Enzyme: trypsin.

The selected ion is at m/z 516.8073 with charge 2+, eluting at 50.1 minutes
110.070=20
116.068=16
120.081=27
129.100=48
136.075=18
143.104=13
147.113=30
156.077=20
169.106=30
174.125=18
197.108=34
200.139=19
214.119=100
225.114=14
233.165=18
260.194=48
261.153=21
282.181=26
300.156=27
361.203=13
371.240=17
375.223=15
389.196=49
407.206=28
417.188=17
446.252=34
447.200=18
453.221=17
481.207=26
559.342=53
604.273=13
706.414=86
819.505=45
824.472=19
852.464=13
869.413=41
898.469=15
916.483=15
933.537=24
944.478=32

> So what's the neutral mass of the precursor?
A neutral mass of 1031.600 Da follows from (m/z − 1.00728) × 2.

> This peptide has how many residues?
Length: 9 residues.

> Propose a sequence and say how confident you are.
VNIFLADIK (99%)

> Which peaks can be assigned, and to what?
120.08 = imm. F, 147.11 = y1, 214.12 = b2, 260.19 = y2, 300.16 = int LAD, 375.22 = y3, 446.25 = y4, 559.34 = y5, 706.41 = y6, 819.51 = y7, 933.54 = y8

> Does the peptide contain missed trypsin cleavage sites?
Zero.

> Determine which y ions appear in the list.
y1, y2, y3, y4, y5, y6, y7 and y8.

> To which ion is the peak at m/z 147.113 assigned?
You are looking at y1 at m/z 147.113, which corresponds to the last residue (K), charge 1+.

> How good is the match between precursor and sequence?
The theoretical value, m/z 516.8080, yields a relative error of -1.4 ppm.